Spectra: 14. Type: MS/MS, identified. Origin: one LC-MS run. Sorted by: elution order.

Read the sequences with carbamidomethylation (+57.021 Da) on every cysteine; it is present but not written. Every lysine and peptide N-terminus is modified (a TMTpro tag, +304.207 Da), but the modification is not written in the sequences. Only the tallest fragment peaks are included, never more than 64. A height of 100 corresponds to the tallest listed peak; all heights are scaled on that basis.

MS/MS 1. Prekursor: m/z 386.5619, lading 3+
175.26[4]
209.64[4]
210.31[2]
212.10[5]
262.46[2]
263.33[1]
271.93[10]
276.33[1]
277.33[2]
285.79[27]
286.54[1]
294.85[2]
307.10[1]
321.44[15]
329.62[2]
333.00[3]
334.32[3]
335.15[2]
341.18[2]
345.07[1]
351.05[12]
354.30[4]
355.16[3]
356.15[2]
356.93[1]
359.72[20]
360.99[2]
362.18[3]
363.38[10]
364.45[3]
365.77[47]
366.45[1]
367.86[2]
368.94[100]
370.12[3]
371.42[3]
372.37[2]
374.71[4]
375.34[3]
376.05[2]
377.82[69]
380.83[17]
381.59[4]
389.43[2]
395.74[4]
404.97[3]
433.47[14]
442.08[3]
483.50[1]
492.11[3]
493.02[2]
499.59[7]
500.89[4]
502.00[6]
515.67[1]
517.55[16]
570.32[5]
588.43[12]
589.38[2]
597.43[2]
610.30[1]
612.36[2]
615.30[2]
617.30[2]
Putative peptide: QHAQLTR (confidence 0.98)
Modifications: only the fixed ones
Calculated mass: 1156.6637 Da
Precursor neutral mass: 1156.664 Da
Order not fixed by the main ion series: L5-T6
Ion assignments:
b2++ or y5-H2O++: 285.79
parent-H2O+++: 380.83
y4: 517.55
b3++: 321.44
b1: 433.47
y5: 588.43
y6++: 363.38
y1: 175.26
y3: 389.43
y5++: 294.85
y5 isotope: 589.38

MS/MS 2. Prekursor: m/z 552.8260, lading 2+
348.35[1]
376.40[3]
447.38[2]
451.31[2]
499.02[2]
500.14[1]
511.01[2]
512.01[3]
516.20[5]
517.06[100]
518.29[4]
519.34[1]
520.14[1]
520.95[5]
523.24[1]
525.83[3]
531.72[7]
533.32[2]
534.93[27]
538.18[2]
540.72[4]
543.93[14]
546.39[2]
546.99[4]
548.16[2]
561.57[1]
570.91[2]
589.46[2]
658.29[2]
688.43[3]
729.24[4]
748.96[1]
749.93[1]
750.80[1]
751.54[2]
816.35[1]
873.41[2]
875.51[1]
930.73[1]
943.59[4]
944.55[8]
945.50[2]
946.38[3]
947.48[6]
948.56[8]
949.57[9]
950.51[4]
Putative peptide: AAAAVQGGR (confidence 0.90)
Modifications: only the fixed ones
Calculated mass: 1103.6372 Da
Precursor neutral mass: 1103.637 Da
Order not fixed by the main ion series: Q6-R9
Ion assignments:
parent-H2O++: 543.93
y5: 516.20
y8: 729.24
b1: 376.40
b5: 688.43
b2: 447.38
y7: 658.29

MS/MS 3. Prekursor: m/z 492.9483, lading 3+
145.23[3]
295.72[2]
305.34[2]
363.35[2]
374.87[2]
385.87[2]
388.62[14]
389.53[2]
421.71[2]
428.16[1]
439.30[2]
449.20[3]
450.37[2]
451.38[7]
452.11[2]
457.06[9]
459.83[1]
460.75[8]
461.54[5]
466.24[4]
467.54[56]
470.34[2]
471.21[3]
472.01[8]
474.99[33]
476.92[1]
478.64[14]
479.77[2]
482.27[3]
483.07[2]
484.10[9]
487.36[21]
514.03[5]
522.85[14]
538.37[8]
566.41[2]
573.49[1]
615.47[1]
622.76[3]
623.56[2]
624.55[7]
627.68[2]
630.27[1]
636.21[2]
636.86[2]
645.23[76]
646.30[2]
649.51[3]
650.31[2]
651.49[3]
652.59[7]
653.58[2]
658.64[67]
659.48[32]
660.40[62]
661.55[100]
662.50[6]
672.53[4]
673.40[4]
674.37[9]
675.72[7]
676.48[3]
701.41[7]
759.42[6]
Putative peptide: REGEYSK (confidence 0.90)
Modifications: only the fixed ones
Calculated mass: 1475.8229 Da
Precursor neutral mass: 1475.823 Da
Order not fixed by the main ion series: R1-E4
Ion assignments:
parent-H2O+++: 487.36
b4++: 388.62
y2: 538.37
y1: 451.38
y3: 701.41

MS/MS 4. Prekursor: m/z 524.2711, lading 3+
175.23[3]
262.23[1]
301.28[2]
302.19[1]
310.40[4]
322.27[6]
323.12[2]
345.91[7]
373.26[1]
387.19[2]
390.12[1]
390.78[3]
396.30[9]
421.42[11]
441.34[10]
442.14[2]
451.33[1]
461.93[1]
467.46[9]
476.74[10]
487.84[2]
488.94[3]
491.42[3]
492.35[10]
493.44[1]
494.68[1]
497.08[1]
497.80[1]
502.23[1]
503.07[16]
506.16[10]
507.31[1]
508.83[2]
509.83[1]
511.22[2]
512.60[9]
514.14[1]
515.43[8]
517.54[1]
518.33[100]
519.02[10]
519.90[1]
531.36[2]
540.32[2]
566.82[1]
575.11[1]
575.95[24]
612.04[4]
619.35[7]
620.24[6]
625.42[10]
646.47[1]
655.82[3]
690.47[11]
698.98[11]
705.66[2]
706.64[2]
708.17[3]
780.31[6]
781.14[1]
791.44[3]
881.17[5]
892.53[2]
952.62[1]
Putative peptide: AGSVATCQAVM(+15.99)R (confidence 0.99)
Modifications: oxidation on M11
Calculated mass: 1569.7928 Da
Precursor neutral mass: 1569.791 Da
Order not fixed by the main ion series: A1-V4, C7-A9
Ion assignments:
parent-H2O+++: 518.33
b9++: 575.95
b5: 690.47
b11++: 698.98
y3: 421.42
y7++: 441.34
y4 or a3: 492.35
b10++: 625.42
y8++ or b7++: 476.74
b7-H2O++: 467.46
b6++: 396.30
b4: 619.35
y2: 322.27
y6: 780.31
y6++: 390.78
y1: 175.23
b6: 791.44
b6-H2O++: 387.19
y6 isotope: 781.14

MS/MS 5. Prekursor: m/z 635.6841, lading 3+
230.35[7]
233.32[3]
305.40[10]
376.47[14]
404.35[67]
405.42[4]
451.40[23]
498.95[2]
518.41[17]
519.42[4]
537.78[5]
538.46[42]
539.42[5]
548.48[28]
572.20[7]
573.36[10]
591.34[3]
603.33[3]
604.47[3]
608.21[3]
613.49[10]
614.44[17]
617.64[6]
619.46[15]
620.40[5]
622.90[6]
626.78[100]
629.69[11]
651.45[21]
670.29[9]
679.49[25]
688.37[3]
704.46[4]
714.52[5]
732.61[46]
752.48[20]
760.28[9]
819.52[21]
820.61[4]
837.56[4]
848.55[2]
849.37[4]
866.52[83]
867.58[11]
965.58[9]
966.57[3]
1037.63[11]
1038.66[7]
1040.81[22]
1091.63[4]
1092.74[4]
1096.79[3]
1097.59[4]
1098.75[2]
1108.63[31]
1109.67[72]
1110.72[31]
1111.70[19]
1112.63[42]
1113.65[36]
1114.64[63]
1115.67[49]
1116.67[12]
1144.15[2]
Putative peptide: GEGPDVHM(+15.99)TLPK (confidence 0.90)
Modifications: oxidation on M8
Calculated mass: 1904.0323 Da
Precursor neutral mass: 1904.030 Da
Order not fixed by the main ion series: G1-D5, V6-H7, M8-T9
Ion assignments:
y2: 548.48
y9++ or b10++: 679.49
y1: 451.40
y7++: 573.36
b5: 760.28
b9++: 622.90
b7++: 498.95

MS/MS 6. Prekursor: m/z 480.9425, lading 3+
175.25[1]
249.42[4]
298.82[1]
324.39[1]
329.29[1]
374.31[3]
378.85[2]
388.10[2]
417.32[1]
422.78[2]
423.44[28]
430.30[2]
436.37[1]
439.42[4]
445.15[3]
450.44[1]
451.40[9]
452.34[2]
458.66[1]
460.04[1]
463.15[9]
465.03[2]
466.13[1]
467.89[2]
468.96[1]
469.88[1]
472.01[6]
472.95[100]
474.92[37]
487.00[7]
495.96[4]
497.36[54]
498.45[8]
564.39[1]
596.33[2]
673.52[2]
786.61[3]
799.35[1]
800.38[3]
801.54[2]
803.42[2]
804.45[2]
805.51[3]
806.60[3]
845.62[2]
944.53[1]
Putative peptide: DPVSAAVPAPGR (confidence 0.90)
Modifications: only the fixed ones
Calculated mass: 1439.8057 Da
Precursor neutral mass: 1439.806 Da
Order not fixed by the main ion series: D1-P2, V3-A6, P8-R12
Ion assignments:
b7++: 472.95
y5: 497.36
parent-H2O+++: 474.92
b6++: 423.44
y10++: 463.15
y5 isotope: 498.45
y5++: 249.42
b6: 845.62
y6: 596.33

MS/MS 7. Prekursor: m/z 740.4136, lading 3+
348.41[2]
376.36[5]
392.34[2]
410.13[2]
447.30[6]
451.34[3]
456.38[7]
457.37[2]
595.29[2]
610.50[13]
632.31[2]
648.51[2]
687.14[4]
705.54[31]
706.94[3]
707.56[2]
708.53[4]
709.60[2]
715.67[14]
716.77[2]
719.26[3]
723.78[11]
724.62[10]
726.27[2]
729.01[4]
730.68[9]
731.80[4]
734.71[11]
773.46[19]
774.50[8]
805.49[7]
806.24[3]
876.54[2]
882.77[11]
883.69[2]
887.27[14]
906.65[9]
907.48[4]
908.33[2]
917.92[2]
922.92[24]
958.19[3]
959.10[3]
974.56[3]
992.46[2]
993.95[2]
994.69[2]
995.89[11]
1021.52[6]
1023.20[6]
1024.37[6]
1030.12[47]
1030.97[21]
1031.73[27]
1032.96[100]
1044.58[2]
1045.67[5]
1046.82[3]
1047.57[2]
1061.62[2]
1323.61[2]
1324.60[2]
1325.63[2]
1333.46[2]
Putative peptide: AAYYPPSQIAQLRPSPR (confidence 0.90)
Modifications: only the fixed ones
Calculated mass: 2218.2183 Da
Precursor neutral mass: 2218.219 Da
Order not fixed by the main ion series: P5-I9, A10-R13, P14-S15
Ion assignments:
y16++: 922.92
b4: 773.46
y15++: 887.27
b3: 610.50
y13++: 723.78
b13++: 882.77
parent-H2O+++: 734.71
y8-H2O: 906.65
b4 isotope: 774.50
y14++: 805.49
y4: 456.38
b16++: 1023.20
b2: 447.30
b1: 376.36
y6-NH3: 708.53
y8-H2O isotope: 907.48
b15++: 974.56
b9++: 648.51
y6-NH3 isotope: 709.60
y4 isotope: 457.37

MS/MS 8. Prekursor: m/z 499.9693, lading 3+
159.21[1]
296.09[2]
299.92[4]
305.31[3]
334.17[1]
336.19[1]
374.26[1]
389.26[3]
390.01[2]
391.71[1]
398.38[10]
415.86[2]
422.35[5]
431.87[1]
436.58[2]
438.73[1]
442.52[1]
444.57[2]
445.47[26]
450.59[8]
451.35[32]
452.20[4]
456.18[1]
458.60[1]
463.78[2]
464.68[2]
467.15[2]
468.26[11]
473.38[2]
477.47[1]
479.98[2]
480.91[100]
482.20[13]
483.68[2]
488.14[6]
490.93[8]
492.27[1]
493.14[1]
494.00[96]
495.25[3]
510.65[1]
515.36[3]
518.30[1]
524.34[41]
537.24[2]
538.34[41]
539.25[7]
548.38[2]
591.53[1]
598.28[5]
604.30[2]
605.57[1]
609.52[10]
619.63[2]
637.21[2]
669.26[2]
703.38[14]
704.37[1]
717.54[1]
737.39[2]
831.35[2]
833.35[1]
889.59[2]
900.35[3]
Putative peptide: IGEVWASK (confidence 0.95)
Modifications: only the fixed ones
Calculated mass: 1496.8848 Da
Precursor neutral mass: 1496.886 Da
Order not fixed by the main ion series: I1-V4
Ion assignments:
b6++: 480.91
parent-H2O+++: 494.00
y2: 538.34
b7++: 524.34
y1: 451.35
b5++: 445.47
b4: 703.38
y4++: 398.38
y3: 609.52
y2 isotope: 539.25
y1 isotope: 452.20
b7-H2O++: 515.36
y3++: 305.31
y4-H2O++: 389.26
b5: 889.59
b4 isotope: 704.37

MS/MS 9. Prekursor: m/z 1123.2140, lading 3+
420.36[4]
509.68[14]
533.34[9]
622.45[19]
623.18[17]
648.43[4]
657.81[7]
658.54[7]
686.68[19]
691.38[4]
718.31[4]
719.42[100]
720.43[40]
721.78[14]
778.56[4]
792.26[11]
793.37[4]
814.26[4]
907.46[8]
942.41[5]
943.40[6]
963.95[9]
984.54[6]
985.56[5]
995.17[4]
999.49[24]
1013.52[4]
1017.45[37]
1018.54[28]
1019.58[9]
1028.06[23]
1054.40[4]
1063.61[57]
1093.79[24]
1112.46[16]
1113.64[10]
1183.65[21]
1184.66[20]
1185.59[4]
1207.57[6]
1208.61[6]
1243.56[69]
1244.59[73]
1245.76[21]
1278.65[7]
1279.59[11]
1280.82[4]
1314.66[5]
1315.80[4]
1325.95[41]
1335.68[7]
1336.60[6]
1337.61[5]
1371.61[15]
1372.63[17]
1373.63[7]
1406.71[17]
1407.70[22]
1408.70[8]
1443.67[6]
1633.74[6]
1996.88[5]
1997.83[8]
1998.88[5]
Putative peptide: DIWPPAQAPTSSQELAGAPEPQGSCAQGGR (confidence 0.99)
Modifications: only the fixed ones
Calculated mass: 3366.6224 Da
Precursor neutral mass: 3366.620 Da
Order not fixed by the main ion series: P4-A6, P9-L15, P19-E20, P21-Q22, G23-S24, C25-R30
Ion assignments:
b3: 719.42
y12: 1243.56
b3 isotope: 720.43
y10: 1017.45
y10 isotope: 1018.54
y10-H2O or b16++: 999.49
b8: 1183.65
b8 isotope: 1184.66
y12++: 622.45
b7: 1112.46
y14: 1371.61
y15++: 721.78
y8: 792.26
b22-H2O++: 1279.59
b7 isotope: 1113.64
b15++: 963.95
b2: 533.34
y13++: 657.81
b6: 984.54
y13: 1314.66
b6 isotope: 985.56
y6: 648.43
y13 isotope: 1315.80
y8 isotope: 793.37
b1: 420.36
a3: 691.38
y7-NH3: 718.31

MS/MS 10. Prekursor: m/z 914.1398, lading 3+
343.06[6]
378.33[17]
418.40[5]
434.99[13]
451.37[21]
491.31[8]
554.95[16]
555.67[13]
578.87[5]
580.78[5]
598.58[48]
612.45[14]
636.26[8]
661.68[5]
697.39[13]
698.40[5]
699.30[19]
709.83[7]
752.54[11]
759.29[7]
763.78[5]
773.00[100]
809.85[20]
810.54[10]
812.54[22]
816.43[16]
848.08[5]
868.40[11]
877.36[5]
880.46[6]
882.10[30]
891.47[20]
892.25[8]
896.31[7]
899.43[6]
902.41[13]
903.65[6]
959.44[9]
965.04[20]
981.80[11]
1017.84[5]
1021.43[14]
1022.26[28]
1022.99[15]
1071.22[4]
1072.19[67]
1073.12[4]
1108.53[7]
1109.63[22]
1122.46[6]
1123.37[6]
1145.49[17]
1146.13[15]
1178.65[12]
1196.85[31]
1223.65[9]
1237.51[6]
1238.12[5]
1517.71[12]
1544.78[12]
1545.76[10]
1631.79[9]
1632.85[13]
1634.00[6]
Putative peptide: LCYGLNMDFVDPAQITM(+15.99)K (confidence 0.90)
Modifications: oxidation on M17
Calculated mass: 2739.3931 Da
Precursor neutral mass: 2739.398 Da
Order not fixed by the main ion series: C2-M7, D8-F9, P12-Q14
Ion assignments:
b16++: 1072.19
y2: 598.58
y4: 812.54
y1: 451.37
b14++: 965.04
b17++: 1145.49
y7++: 554.95
b15++: 1021.43
y8++: 612.45
b11: 1632.85
b10: 1517.71
y8: 1223.65
b9++: 709.83
b10++: 759.29
b11 isotope: 1634.00
b7++: 578.87
b1: 418.40

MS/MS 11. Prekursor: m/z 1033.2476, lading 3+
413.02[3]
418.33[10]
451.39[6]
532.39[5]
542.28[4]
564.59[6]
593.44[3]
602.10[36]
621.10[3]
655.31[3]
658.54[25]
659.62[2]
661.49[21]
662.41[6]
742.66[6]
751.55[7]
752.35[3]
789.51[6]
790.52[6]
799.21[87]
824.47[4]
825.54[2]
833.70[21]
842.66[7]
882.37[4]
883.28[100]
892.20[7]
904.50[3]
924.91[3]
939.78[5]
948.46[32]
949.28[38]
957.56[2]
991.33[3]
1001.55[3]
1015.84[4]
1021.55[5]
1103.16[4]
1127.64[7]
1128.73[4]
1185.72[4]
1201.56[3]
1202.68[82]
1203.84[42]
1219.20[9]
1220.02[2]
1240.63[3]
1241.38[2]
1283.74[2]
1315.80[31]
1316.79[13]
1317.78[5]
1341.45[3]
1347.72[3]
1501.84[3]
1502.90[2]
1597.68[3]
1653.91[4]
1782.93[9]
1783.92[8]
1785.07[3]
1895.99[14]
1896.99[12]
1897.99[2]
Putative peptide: LNPCPAGIIDQLSVIPNSNEPLK (confidence 0.99)
Modifications: only the fixed ones
Calculated mass: 3096.7139 Da
Precursor neutral mass: 3096.721 Da
Order not fixed by the main ion series: P3-C4, P5-A6, G7-I8, D10-L12, P16-S18, P21-L22
Ion assignments:
b14-H2O++: 883.28
b12++: 799.21
y8: 1202.68
y8 isotope: 1203.84
y8++: 602.10
b15++: 948.46
y9: 1315.80
y9++: 658.54
b13-H2O++: 833.70
y3: 661.49
b15: 1895.99
y9 isotope: 1316.79
b15 isotope: 1896.99
b1: 418.33
b20++: 1219.20
b14: 1782.93
b14 isotope: 1783.92
b8: 1127.64
b13++: 842.66
b14++: 892.20
y11++: 751.55
y4: 790.52
b4: 789.51
y1: 451.39
y3 isotope: 662.41
b2: 532.39
b8 isotope: 1128.73
y8-NH3: 1185.72
b9: 1240.63
y11: 1501.84
y5: 904.50
y11 isotope: 1502.90
y21++: 1283.74
b6: 957.56

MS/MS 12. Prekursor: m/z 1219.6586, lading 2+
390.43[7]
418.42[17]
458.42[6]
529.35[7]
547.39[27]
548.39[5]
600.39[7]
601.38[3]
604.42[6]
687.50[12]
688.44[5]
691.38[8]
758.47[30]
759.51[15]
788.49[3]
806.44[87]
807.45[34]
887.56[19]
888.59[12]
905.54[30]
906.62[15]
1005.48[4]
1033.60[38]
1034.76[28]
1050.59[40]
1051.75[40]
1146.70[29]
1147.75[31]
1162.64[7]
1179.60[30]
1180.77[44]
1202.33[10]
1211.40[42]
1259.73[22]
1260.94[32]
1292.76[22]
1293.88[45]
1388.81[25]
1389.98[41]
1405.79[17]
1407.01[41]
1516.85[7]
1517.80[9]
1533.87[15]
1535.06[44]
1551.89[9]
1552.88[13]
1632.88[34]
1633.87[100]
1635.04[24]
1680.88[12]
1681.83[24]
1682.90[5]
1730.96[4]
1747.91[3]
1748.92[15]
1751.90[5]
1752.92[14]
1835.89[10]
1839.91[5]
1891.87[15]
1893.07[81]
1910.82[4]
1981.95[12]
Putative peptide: LEGSDVQLLEYEASAAGLIR (confidence 0.99)
Modifications: only the fixed ones
Calculated mass: 2437.3025 Da
Precursor neutral mass: 2437.303 Da
Order not fixed by the main ion series: G17-R20
Ion assignments:
b5: 806.44
y10: 1050.59
b7: 1033.60
y15: 1632.88
b5 isotope: 807.45
b6: 905.54
y8: 758.47
y11: 1179.60
b8: 1146.70
b7 isotope: 1034.76
b2: 547.39
b10: 1388.81
b9: 1259.73
y12: 1292.76
y9 or b6-H2O: 887.56
b1: 418.42
y13: 1405.79
y8 isotope: 759.51
y18 or b15-H2O: 1891.87
b6 isotope: 906.62
y14: 1533.87
y7: 687.50
b12: 1680.88
b11: 1551.89
b4: 691.38
y14-NH3: 1516.85
y6: 600.39
y11-NH3: 1162.64
a1: 390.43
y4: 458.42
b3: 604.42
b2 isotope: 548.39
b13: 1751.90
y7 isotope: 688.44
y16-NH3: 1730.96
a7: 1005.48
b5-H2O: 788.49
y16: 1747.91
y6 isotope: 601.38

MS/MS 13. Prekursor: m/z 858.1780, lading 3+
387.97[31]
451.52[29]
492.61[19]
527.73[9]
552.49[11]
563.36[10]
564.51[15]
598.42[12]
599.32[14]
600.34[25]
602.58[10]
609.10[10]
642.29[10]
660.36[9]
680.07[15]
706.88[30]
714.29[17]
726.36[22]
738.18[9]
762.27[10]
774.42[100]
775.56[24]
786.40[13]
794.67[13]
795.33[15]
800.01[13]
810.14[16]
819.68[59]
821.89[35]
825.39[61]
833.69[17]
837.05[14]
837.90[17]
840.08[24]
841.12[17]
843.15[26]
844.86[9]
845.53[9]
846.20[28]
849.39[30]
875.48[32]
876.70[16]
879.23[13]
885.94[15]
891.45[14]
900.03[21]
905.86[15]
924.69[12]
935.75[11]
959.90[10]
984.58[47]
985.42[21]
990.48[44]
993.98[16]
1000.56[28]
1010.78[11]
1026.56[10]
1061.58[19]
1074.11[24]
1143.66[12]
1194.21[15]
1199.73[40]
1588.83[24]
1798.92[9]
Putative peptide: IALCLPNICTQPIPLLK (confidence 0.99)
Modifications: only the fixed ones
Calculated mass: 2571.5142 Da
Precursor neutral mass: 2571.512 Da
Order not fixed by the main ion series: I1-L3, P6-I8, C9-Q11, P12-I13, P14-L15
Ion assignments:
y4: 774.42
y6: 984.58
b8: 1199.73
b5: 875.48
y4++: 387.97
y12++: 849.39
y1: 451.52
b8++: 600.34
b11: 1588.83
y4 isotope: 775.56
b13++: 900.03
y6 isotope: 985.42
b16++: 1061.58
y2: 564.51
b11++: 795.33
y13++: 905.86
b4: 762.27
b3: 602.58
y3-NH3: 660.36
b13: 1798.92

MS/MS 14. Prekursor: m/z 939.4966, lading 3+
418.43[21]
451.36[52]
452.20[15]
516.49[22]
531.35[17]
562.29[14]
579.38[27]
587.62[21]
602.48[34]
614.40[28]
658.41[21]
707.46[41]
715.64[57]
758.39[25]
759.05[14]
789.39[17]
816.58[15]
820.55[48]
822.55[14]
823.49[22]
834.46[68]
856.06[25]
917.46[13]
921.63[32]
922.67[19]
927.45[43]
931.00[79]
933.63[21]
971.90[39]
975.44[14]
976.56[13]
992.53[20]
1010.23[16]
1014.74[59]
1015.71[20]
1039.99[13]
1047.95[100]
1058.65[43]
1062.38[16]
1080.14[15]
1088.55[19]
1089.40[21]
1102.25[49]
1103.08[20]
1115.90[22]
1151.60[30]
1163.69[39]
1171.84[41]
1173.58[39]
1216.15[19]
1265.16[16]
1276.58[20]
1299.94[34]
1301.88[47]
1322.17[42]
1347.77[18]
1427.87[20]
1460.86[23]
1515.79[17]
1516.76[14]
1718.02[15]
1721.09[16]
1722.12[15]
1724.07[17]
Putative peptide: WSGAQPLEQPSGSVLWMAAEVIR (confidence 0.99)
Modifications: only the fixed ones
Calculated mass: 2815.4652 Da
Precursor neutral mass: 2815.468 Da
Order not fixed by the main ion series: S2-Q5, P6-E8, P10-V14, E20-V21
Ion assignments:
b5: 834.46
b16++: 1014.74
b9: 1301.88
b22++: 1322.17
b8: 1173.58
y22++: 1163.69
b15++: 921.63
y14++: 758.39
b14-H2O++: 856.06
y4: 516.49
b18++: 1115.90
y6: 658.41
parent-H2O+++: 933.63
y9: 1088.55
y14: 1515.79
y7: 789.39
b21++: 1265.16
b17++: 1080.14
y8: 975.44
y14 isotope: 1516.76
y15++: 822.55

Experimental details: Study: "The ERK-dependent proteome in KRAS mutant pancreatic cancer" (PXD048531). Origin (species): Homo sapiens. The sample: material: cultured cells; health: pancreatic ductal adenocarcinoma (KRAS mutant); extract: total peptides (global proteome); multiplexed conditions: SCH772984 1 uM vs vehicle (DMSO), 1 h and 24 h; fraction: 16. Proteolysis: trypsin. Instrument and fragmentation method: Orbitrap Fusion Lumos, CID. Low-resolution MS/MS; allow 0.5 m/z on fragment masses.